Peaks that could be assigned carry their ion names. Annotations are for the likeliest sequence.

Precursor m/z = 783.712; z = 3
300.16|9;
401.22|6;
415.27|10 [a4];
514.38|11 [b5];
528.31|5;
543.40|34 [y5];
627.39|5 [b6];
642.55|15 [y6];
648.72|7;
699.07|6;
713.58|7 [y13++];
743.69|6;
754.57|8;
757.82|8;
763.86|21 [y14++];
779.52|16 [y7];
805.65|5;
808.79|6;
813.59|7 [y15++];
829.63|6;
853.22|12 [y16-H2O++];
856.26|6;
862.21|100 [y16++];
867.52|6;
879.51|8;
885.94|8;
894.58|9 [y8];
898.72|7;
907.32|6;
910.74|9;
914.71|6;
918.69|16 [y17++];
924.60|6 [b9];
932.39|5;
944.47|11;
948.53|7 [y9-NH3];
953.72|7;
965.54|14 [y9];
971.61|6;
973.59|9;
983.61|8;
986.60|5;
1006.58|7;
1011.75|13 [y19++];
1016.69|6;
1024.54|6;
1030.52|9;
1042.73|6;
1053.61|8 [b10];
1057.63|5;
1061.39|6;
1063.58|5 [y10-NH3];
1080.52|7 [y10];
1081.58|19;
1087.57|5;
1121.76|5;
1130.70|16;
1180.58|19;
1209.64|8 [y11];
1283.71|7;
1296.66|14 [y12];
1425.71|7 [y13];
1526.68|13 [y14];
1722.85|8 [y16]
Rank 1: VDIDALPVTESEDADHVPAAER, 0.99
Modified residues: none; Molecular formula: C99H157N27O39; Calculated mass: 2348.1132 Da; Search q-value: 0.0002; Measured neutral mass: 2348.114 Da; Order taken from the database: V1-I3, D4-A5, P18-R22

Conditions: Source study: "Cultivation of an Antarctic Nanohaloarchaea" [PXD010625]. The sample: run type: fraction series; organism: Candidatus Nanohaloarchaeum antarcticus with Halorubrum lacusprofundi (enrichment co-culture); material: cells (whole cell protein extract); extract: SDS-PAGE gel slice, in-gel trypsin digest; fraction: gel slice 52-95 kDa. The proteins underwent trypsin digestion. The mass spectrometer was Orbitrap Fusion Lumos. Fragment tolerance: 0.5 m/z.